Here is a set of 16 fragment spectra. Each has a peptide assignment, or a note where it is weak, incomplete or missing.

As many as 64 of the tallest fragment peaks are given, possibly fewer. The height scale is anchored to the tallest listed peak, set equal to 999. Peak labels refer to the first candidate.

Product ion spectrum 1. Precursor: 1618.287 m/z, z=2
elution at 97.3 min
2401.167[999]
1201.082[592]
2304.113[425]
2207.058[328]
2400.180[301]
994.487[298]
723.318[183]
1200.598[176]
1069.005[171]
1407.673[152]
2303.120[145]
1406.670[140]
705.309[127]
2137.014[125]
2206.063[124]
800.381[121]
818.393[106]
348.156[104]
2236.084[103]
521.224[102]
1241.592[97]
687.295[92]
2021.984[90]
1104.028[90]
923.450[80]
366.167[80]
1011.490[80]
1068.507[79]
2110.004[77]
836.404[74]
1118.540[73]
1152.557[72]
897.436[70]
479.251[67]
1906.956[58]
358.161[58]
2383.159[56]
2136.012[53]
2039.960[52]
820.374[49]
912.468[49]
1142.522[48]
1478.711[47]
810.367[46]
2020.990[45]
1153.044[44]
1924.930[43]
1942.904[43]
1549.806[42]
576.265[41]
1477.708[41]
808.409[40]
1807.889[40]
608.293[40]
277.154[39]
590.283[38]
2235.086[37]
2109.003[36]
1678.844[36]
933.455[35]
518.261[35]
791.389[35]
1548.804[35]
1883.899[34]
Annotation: 348.156 is b3-H2O, 358.161 is int LED, 366.167 is b3, 479.251 is b4, 518.261 is int PPPPE, 521.224 is int YLED, 576.265 is y5-H2O, 590.283 is b5-H2O, 608.293 is b5, 705.309 is b6-H2O, 723.318 is b6, 808.409 is a7, 818.393 is b7-H2O, 836.404 is b7, 933.455 is b8, 1200.598 is y21^2, 1406.670 is y12, 1407.673 is y12 M+1, 1477.708 is y13, 1478.711 is y13 M+1, 2109.003 is y18, 2110.004 is y18 M+1, 2206.063 is y19, 2303.120 is y20, 2383.159 is y21-NH3, 2400.180 is y21
Interpretation: TTYLEDLPPPPEYELAPSKLEEEVDDVF [very likely]
Chemical formula: C148H219N29O52; Backbone bonds with an ion: 10 of 27

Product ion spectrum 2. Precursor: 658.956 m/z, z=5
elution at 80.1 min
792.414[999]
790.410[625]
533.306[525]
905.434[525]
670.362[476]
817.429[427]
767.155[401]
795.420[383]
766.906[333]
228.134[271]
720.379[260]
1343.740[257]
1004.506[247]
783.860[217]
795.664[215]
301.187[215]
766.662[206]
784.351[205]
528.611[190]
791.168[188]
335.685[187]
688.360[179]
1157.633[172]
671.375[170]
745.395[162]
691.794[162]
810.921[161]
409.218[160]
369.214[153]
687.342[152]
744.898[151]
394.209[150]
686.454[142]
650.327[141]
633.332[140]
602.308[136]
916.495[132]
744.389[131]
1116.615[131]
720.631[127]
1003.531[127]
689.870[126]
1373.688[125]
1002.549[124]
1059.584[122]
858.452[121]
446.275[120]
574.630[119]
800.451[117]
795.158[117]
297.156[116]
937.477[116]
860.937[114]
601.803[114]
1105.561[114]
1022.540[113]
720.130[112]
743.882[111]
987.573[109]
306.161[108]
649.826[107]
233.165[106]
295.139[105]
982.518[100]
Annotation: 228.134 is b2, 297.156 is b3-H2O, 335.685 is y6^2, 409.218 is y7^2, 446.275 is y4, 528.611 is y15^3, 533.306 is y5, 670.362 is y6, 687.342 is y13^2, 743.882 is y14^2, 744.389 is y14^2 M+1, 792.414 is y15^2, 817.429 is y7, 860.937 is y16^2, 916.495 is y8, 982.518 is y9-NH3, 1373.688 is y13
Interpretation: LNSVQSSERPLFLVHPIEGSTT(-h2o)VFHSLASR [long shot]; alternatively LNSVQSSERPLFLVHPIEGST(-h2o)TVFHSLASR [long shot]; alternatively LNSVQSSERPLFLVHPIE(-h2o)GSTTVFHSLASR [long shot]; alternatively LNSVQSSERPLFLVHPIEGS(-h2o)TTVFHSLASR [long shot]
The site of the modification is ambiguous.

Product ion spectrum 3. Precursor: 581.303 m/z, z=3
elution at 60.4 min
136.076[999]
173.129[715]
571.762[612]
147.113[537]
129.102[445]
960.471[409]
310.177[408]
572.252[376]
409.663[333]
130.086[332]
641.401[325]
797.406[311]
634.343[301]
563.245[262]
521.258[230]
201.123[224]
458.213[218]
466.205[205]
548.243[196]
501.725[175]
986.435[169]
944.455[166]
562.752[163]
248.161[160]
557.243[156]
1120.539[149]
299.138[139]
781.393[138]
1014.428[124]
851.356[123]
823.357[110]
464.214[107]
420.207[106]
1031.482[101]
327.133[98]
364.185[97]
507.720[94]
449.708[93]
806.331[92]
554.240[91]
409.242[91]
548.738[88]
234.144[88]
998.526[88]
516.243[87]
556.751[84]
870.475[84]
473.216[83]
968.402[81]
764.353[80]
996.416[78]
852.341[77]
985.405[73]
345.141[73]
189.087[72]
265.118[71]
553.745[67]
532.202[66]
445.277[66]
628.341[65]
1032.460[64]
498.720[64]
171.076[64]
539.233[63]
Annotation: 129.102 is y1-H2O, 130.086 is y1-NH3, 147.113 is y1, 345.141 is b5^2, 409.663 is b6^2, 445.277 is y4, 466.205 is b7^2, 501.725 is b8^2, 641.401 is y6, 985.405 is b8-NH3
Interpretation: NH(cam)DHQEIAVPVANLK [long shot]; alternatively NHDH(cam)QEIAVPVANLK [long shot]; alternatively NHD(cam)HQEIAVPVANLK [long shot]
The site of the modification is ambiguous.

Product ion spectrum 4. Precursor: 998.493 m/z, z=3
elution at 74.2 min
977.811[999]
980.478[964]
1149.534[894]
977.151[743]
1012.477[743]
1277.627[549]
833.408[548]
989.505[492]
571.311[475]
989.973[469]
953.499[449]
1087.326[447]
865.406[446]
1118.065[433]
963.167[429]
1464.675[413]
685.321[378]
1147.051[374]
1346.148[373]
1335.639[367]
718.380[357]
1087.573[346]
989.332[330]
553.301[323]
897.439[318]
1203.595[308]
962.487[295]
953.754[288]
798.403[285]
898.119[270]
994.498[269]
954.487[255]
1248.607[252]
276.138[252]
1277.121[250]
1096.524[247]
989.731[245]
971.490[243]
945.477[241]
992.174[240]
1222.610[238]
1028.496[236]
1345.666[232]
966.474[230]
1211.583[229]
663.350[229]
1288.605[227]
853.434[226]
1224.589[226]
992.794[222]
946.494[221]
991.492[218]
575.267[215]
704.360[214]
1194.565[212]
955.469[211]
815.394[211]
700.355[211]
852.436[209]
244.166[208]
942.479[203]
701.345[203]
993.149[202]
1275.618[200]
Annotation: 244.166 is y2, 575.267 is y10^2, 663.350 is y6, 701.345 is b5, 853.434 is y15^2, 865.406 is y8, 977.151 is prec-CH4SO^3, 991.492 is b16^2, 1012.477 is y9, 1096.524 is y19^2, 1147.051 is y20^2, 1149.534 is y10, 1203.595 is y21^2, 1224.589 is b10-CH4SO, 1248.607 is y11, 1277.121 is y22^2, 1277.627 is y22^2 M+1, 1335.639 is y12, 1464.675 is y13
Interpretation: M(ox)VH(cam)FLTHYADKIESVHFSDQFSGPK [long shot]

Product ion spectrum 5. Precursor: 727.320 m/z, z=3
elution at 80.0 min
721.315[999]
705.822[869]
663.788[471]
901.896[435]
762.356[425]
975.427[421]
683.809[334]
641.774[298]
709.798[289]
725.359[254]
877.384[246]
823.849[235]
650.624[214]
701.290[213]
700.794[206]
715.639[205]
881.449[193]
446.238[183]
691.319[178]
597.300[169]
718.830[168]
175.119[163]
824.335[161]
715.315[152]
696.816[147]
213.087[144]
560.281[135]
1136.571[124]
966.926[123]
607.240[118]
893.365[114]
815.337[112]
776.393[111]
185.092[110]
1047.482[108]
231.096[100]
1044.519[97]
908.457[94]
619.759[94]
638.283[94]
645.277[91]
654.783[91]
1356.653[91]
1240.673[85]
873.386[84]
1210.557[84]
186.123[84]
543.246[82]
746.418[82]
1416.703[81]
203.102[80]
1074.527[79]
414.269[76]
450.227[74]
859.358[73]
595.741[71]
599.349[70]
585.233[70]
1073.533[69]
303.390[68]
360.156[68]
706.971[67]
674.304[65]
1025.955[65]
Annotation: nothing assigned
Interpretation: no peptide assigned

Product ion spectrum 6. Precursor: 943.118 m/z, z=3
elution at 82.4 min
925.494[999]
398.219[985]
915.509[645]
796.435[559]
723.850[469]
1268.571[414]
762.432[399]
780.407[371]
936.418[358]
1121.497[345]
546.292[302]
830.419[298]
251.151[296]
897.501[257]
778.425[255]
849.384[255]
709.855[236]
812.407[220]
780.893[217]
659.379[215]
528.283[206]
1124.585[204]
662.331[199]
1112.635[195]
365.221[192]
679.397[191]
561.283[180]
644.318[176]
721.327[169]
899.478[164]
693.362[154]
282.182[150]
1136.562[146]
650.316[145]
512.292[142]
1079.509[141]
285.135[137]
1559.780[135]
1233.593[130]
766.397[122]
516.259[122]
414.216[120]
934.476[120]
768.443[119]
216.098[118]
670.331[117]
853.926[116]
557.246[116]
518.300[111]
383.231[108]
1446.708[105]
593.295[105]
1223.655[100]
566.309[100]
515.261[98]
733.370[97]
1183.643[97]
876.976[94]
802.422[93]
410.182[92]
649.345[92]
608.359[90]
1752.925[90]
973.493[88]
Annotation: 216.098 is b3, 398.219 is int HLF, 516.259 is int FRPD, 557.246 is b6, 593.295 is b11^2, 650.316 is b12^2, 670.331 is b7, 721.327 is y6, 723.850 is b13^2, 849.384 is y8, 853.926 is b15^2, 936.418 is y9, 973.493 is b9, 1079.509 is y19^2, 1121.497 is y11, 1268.571 is y12, 1559.780 is b14
Interpretation: SGAFGHLFRPDNFIFGQSGAGNNW(diox)AK [long shot]

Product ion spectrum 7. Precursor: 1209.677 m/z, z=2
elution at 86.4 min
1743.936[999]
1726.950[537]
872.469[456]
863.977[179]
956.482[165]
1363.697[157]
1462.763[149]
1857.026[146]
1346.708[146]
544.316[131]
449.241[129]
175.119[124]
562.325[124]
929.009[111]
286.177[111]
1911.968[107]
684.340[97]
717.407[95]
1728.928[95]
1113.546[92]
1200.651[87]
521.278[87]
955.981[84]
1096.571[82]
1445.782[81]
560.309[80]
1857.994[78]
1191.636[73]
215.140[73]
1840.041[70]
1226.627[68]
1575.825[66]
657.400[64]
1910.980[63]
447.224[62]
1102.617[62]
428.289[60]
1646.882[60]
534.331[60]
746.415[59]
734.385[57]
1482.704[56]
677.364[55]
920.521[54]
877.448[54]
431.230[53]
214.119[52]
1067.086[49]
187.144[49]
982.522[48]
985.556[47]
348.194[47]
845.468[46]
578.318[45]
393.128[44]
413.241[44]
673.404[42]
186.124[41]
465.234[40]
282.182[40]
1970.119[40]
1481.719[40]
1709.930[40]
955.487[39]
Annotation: 175.119 is y1, 187.144 is a2, 215.140 is b2, 282.182 is int LPA, 286.177 is b3, 348.194 is int LAY, 431.230 is b4-H2O, 449.241 is b4, 534.331 is a5, 544.316 is b5-H2O, 562.325 is b5, 657.400 is b6-H2O, 677.364 is y5, 872.469 is y14^2, 929.009 is y15^2, 985.556 is y16^2, 1067.086 is y17^2, 1102.617 is y18^2, 1113.546 is y8, 1226.627 is y9, 1363.697 is y10, 1462.763 is y11, 1575.825 is y12, 1646.882 is y13, 1743.936 is y14, 1857.026 is y15, 1970.119 is y16
Interpretation: TLAYLLPAIVHINH(cam)QPYLER [toss-up]; alternatively TLAYLLPAIVHINHQPYLE(cam)R [long shot]
The site of the modification is ambiguous.

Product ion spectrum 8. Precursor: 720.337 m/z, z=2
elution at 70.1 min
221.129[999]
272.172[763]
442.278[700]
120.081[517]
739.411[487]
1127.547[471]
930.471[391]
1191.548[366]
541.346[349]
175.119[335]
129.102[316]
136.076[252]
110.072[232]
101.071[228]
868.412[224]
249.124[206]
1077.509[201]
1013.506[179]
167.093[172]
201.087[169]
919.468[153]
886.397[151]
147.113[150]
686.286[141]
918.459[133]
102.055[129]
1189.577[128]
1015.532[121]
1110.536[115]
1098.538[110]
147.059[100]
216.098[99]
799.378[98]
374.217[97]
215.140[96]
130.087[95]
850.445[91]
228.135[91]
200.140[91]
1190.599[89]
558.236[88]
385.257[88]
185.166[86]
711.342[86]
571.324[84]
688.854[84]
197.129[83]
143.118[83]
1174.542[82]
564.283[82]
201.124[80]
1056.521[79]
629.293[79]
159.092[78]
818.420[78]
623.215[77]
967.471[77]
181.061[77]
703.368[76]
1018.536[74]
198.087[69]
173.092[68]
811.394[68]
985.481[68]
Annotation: 102.055 is imm E, 120.081 is imm F, 136.076 is imm Y, 175.119 is y1, 221.129 is a2, 249.124 is b2, 272.172 is y2, 385.257 is y3, 442.278 is y4, 541.346 is y5, 930.471 is y8, 1013.506 is y9-CH4SO, 1077.509 is y9, 1127.547 is y10-CH4SO, 1191.548 is y10
Interpretation: TFNM(ox)D(-h2o)EYVGLPR [likely]; alternatively TFNM(ox)DE(-h2o)YVGLPR [long shot]
The site of the modification is ambiguous.

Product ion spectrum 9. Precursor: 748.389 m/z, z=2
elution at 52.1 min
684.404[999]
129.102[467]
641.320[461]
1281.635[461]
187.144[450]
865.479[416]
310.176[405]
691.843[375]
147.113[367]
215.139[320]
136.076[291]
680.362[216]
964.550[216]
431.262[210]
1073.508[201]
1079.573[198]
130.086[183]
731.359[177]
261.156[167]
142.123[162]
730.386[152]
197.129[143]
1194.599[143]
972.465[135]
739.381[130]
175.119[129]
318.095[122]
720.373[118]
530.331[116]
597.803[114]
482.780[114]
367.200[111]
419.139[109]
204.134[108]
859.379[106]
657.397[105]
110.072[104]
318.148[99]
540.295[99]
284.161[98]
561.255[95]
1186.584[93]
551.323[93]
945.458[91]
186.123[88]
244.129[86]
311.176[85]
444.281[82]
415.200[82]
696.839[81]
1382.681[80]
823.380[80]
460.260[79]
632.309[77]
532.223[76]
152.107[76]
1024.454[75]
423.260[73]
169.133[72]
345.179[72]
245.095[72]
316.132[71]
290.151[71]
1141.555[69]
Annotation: 129.102 is y1-H2O, 130.086 is y1-NH3, 136.076 is imm Y, 147.113 is y1, 187.144 is a2, 197.129 is b2-H2O, 215.139 is b2, 284.161 is b3-H2O, 310.176 is y2, 318.095 is int SDD, 419.139 is int TSDD, 423.260 is y3, 482.780 is y7^2, 532.223 is b5, 540.295 is y8^2, 551.323 is y4, 597.803 is y9^2, 632.309 is y10-H2O^2, 641.320 is y10^2, 680.362 is y5, 691.843 is y11^2, 739.381 is prec-H2O^2, 865.479 is y6, 945.458 is b8, 964.550 is y7, 1073.508 is b9, 1079.573 is y8, 1194.599 is y9, 1281.635 is y10, 1382.681 is y11
Interpretation: LTSDDVK(cam)EQIYK [likely]

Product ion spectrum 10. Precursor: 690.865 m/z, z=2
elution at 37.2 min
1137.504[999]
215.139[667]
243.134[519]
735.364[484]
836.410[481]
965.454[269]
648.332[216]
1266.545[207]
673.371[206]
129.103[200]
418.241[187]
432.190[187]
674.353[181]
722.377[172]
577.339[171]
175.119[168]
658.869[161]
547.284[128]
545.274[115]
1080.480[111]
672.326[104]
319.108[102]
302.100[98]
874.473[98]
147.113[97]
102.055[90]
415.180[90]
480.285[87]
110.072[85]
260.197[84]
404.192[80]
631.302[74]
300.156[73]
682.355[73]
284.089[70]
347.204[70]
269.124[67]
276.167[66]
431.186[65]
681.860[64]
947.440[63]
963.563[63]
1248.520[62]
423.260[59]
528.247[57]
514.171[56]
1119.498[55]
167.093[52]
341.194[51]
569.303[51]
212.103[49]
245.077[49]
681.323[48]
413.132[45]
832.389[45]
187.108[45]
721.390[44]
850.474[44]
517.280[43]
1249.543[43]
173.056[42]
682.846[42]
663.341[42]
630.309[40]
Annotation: 110.072 is imm H, 129.103 is y1-H2O, 147.113 is y1, 319.108 is b3, 341.194 is y2, 658.869 is prec-CH4SO^2, 681.860 is prec-H2O^2, 682.355 is prec-NH3^2, 722.377 is y5, 850.474 is y6, 963.563 is y7
Interpretation: NGM(ox)VLKPHFH(cam)K [toss-up]

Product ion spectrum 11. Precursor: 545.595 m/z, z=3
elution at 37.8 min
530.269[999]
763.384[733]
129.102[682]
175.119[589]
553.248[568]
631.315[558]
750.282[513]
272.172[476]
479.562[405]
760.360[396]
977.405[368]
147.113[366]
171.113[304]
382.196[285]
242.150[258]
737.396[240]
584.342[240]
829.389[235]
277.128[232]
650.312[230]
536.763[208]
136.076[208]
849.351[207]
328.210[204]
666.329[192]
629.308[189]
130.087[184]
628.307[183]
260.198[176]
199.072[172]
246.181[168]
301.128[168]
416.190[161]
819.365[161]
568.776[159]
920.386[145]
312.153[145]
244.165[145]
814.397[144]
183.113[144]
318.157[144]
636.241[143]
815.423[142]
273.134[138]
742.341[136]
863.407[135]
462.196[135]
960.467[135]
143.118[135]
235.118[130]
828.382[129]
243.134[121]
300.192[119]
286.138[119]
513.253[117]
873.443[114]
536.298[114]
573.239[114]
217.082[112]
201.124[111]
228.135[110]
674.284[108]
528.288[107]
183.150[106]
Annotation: 136.076 is imm Y, 171.113 is a2, 175.119 is y1, 277.128 is y5^2, 318.157 is b3-H2O, 382.196 is y7^2, 416.190 is y4, 479.562 is y13^3, 553.248 is y5, 568.776 is y11^2, 650.312 is y12^2, 666.329 is y6, 763.384 is y7
Interpretation: TPHYGSQTPLHD(-h2o)GSR [toss-up]; alternatively TPHYGSQTPLHDGS(-h2o)R [long shot]
The site of the modification is ambiguous.

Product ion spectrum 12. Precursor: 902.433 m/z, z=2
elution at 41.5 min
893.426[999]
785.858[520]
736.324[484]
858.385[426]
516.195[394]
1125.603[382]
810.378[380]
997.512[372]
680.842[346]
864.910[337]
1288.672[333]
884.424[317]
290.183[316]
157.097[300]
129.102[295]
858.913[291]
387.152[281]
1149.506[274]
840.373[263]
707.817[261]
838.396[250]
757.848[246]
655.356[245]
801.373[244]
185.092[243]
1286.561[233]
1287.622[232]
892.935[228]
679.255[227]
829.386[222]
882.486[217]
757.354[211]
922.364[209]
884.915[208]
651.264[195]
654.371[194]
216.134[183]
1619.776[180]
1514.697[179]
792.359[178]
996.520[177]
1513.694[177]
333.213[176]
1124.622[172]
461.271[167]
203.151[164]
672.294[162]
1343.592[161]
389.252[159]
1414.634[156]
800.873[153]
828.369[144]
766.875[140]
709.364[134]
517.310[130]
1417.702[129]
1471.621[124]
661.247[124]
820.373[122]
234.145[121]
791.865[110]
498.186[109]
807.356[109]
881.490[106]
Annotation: 129.102 is y1-H2O, 157.097 is a2, 185.092 is b2, 216.134 is y2-H2O, 234.145 is y2, 333.213 is y3, 387.152 is b4, 461.271 is y4, 498.186 is b5-H2O, 516.195 is b5, 651.264 is a6, 655.356 is y5, 661.247 is b6-H2O, 672.294 is b11^2, 679.255 is b6, 709.364 is y11^2, 736.324 is b12^2, 766.875 is y12^2, 785.858 is b13^2, 801.373 is y13-H2O^2, 807.356 is b7, 810.378 is y13^2, 820.373 is b14-H2O^2, 829.386 is b14^2, 858.913 is y14^2, 882.486 is y7, 893.426 is prec-H2O^2, 922.364 is b8, 997.512 is y8, 1125.603 is y9, 1149.506 is b10, 1288.672 is y10, 1343.592 is b11, 1417.702 is y11, 1471.621 is b12, 1514.697 is y12-H2O, 1619.776 is y13
Interpretation: SPSDEYKDNLH(cam)QVSK [very likely]
Chemical formula: C76H118N22O29; Backbone bonds with an ion: 13 of 14

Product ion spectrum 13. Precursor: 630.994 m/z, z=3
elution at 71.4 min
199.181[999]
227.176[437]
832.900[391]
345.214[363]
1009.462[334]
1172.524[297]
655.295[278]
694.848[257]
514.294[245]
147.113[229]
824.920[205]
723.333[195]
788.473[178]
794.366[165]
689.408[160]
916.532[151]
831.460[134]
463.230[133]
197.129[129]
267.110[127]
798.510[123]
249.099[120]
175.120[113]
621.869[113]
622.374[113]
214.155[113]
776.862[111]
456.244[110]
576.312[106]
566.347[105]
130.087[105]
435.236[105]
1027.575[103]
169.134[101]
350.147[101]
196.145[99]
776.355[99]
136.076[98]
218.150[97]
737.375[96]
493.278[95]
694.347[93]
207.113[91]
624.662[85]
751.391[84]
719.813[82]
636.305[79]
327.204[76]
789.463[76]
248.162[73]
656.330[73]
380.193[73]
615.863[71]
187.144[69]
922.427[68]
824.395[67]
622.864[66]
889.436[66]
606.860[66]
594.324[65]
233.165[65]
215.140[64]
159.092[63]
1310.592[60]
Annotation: 130.087 is y1-NH3, 136.076 is imm Y, 147.113 is y1, 159.092 is imm W, 199.181 is a2, 218.150 is y2, 227.176 is b2, 249.099 is int EH-H2O, 267.110 is int EH, 380.193 is int LEH, 493.278 is int ILEH, 576.312 is b10-NH3^2, 636.305 is y5, 655.295 is y11^2, 719.813 is y12^2, 723.333 is y6, 776.355 is y13^2, 776.862 is y13^2 M+1, 794.366 is y7, 824.395 is y14-NH3^2, 832.900 is y14^2, 889.436 is y15^2, 922.427 is y8, 1009.462 is y9, 1172.524 is y10
Interpretation: LIILEHYSQASEW(diox)AAK [very likely]
Chemical formula: C86H131N21O27; Backbone bonds with an ion: 13 of 15

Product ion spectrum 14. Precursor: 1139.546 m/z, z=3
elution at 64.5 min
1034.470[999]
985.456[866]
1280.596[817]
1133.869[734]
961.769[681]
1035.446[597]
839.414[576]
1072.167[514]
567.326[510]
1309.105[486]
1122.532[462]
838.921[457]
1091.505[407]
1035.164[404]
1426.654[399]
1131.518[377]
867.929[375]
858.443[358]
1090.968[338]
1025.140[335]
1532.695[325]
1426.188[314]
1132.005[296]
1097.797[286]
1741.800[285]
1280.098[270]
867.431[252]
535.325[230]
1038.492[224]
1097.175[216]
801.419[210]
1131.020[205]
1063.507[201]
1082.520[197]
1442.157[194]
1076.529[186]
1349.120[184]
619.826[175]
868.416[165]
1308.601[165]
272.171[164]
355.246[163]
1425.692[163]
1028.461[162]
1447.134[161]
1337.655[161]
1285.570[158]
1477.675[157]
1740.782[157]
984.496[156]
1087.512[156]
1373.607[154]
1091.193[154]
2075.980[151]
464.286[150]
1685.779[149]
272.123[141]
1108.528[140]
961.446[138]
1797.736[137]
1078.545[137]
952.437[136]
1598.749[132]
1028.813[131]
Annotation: nothing assigned
Interpretation: no reliable match

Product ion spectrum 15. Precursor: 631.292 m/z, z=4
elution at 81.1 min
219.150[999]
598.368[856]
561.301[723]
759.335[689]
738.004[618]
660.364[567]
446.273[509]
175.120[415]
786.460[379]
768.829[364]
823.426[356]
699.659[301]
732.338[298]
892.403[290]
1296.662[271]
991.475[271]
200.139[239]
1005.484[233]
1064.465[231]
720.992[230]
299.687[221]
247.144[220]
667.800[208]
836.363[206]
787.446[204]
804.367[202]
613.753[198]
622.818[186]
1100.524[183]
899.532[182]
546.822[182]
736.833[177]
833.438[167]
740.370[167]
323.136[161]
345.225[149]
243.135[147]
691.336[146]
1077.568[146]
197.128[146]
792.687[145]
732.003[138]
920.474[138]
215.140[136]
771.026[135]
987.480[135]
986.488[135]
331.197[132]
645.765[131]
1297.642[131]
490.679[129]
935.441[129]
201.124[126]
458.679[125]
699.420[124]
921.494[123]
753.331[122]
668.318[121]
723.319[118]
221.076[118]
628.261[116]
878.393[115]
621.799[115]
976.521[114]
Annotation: 175.120 is y1, 219.150 is a2, 247.144 is b2, 345.225 is y3, 446.273 is y4, 561.301 is y5, 613.753 is b11^2, 660.364 is y6, 759.335 is y20^3, 768.829 is b14^2, 823.426 is y7, 986.488 is y8, 1100.524 is y9, 1296.662 is y11
Interpretation: FVDGLM(ox)IHSGDPVNYYVDTAVR with a calcium ion in place of two protons (+37.947 Da) (unlocalised) [toss-up]

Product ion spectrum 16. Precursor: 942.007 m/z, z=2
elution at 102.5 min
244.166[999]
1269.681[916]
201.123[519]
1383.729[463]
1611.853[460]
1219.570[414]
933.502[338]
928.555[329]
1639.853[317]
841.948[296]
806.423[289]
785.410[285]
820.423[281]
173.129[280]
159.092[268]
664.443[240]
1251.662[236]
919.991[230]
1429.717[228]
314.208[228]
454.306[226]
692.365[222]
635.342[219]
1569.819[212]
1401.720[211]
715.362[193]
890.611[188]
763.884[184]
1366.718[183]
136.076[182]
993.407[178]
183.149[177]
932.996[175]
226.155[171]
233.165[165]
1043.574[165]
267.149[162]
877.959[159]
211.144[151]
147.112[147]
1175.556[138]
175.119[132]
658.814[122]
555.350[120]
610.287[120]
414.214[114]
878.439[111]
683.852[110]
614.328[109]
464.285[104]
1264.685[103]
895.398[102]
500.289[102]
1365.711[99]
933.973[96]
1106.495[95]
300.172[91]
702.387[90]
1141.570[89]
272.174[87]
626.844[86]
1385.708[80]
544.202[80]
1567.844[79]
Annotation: 147.112 is y1, 159.092 is imm W, 173.129 is a2, 183.149 is int IP-CO, 201.123 is b2, 211.144 is int IP, 226.155 is y2-H2O, 244.166 is y2, 300.172 is int LW, 314.208 is b3, 414.214 is int LWN, 454.306 is y4, 500.289 is b4, 614.328 is b5, 635.342 is y11^2, 664.443 is y6, 683.852 is y12-NH3^2, 692.365 is y12^2, 785.410 is y13^2, 841.948 is y14^2, 890.611 is y8, 932.996 is prec-H2O^2, 933.502 is prec-NH3^2, 993.407 is b8, 1043.574 is y9, 1106.495 is b9, 1219.570 is b10, 1251.662 is y11-H2O, 1269.681 is y11, 1365.711 is y12-H2O, 1366.718 is y12-NH3, 1383.729 is y12, 1401.720 is a12, 1429.717 is b12, 1569.819 is y13, 1611.853 is a14, 1639.853 is b14
Interpretation: TVLWNPEDLIPLPIPK, carrying a calcium ion in place of two protons (+37.947 Da) at an undetermined site [very likely]

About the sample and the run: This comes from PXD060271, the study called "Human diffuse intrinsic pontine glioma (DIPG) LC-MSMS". Sample organism: Homo sapiens. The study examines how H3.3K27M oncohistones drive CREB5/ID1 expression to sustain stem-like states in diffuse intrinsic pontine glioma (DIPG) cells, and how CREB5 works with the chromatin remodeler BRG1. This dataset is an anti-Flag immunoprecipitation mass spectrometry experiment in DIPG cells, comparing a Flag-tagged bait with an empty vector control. Whole cell lysates pulled down with anti-Flag affinity gel; eluates run on SDS-PAGE, Coomassie-stained, all bands excised and in-gel digested; LC-MS/MS on Q Exactive HF; proteins searched against human UniProt at 1% FDR. The sample: material: cells; extract: anti-Flag immunoprecipitation. The digest was prepared with trypsin. Note that the data were acquired on Q Exactive HF with HCD fragmentation.